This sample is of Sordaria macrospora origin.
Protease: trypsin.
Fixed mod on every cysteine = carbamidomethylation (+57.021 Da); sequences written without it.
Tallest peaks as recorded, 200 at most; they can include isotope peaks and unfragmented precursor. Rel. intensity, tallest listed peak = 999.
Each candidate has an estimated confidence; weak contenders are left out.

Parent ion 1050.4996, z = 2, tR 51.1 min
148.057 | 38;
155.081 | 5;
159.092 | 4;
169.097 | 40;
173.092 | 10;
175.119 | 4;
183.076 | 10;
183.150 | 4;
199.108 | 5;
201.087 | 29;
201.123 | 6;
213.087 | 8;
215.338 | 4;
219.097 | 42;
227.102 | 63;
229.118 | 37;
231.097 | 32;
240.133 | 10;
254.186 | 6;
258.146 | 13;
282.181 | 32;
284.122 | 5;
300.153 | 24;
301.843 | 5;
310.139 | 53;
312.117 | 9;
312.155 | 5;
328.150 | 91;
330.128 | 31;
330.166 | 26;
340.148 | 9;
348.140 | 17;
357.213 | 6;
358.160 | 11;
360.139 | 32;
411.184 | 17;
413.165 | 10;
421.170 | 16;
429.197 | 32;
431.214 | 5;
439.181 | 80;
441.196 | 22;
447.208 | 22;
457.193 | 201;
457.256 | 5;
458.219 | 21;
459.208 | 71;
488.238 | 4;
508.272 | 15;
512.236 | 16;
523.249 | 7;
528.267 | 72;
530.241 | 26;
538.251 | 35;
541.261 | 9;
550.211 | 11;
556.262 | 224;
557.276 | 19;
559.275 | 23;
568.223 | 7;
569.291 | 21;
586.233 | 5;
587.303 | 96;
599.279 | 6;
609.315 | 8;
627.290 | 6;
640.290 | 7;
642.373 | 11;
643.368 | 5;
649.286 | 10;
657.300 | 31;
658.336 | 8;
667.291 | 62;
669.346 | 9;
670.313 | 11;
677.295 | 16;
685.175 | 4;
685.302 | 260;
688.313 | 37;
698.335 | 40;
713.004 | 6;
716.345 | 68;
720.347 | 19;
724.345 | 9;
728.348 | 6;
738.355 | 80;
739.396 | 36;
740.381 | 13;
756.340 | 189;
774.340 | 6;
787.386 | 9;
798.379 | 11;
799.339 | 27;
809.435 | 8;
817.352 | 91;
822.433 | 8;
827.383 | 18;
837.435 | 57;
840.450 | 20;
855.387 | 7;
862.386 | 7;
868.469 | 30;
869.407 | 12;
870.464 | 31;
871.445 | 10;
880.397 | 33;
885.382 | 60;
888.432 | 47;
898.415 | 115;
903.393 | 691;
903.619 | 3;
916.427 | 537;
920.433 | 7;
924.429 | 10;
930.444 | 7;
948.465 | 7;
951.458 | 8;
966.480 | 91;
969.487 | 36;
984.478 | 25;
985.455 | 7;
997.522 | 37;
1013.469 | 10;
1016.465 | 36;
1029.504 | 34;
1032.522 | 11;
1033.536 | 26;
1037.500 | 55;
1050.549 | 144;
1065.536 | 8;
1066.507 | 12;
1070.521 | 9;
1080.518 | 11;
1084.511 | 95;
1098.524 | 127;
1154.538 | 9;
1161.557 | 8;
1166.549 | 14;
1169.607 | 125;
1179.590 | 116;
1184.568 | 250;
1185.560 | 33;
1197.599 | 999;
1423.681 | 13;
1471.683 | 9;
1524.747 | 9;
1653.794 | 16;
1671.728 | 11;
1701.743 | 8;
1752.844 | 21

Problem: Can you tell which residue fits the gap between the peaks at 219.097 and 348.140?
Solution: Delta = 129.043; match: glutamate (E) (residue mass 129.043).

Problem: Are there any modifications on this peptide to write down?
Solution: No modifications to list.

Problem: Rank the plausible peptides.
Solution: AEEKTEEVPAIPETEVEAE, almost certain, 99%

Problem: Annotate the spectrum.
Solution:
1197.599	b11
903.393	y8
916.427	b8
685.302	PETEVE internal
1184.568	y11
556.262	PETEV internal
457.193	PETE internal
1169.607	a11
1179.590	b11-H2O
898.415	b8-H2O
1084.511	b10
817.352	b7
328.150	PET internal
459.208	TEEV internal
227.102	PE internal
885.382	y8-H2O
310.139	PET-H2O internal
888.432	a8
219.097	y2
169.097	PA internal
148.057	y1
229.118	EV internal
688.313	b6
1016.465	y9
231.097	TE internal
360.139	TEE internal
282.181	PAI internal
429.197	y4-H2O
330.128	b3
201.087	b2
799.339	b7-H2O
330.166	TEV internal
300.153	VEA internal
559.275	b5
441.196	b4-NH3
447.208	y4
458.219	b4
1752.844	b16
827.383	b15²⁺
348.140	y3
1653.794	b15
677.295	y6
508.272	PAIPE internal
1166.549	y11-H2O
1423.681	b13
258.146	EK internal
1066.507	b10-H2O
670.313	b6-H2O
358.160	EEV internal
173.092	a2
1013.469	b9
240.133	EK-H2O internal
183.076	b2-H2O
541.261	b5-H2O
340.148	EEV-H2O internal
1524.747	b14
312.117	b3-H2O
213.087	TE-H2O internal
201.123	EV-CO internal
312.155	TEV-H2O internal
199.108	PE-CO internal

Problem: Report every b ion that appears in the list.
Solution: b2, b3, b4, b5, b6, b7, b8, b9, b10, b11, b13, b14, b15 and b16.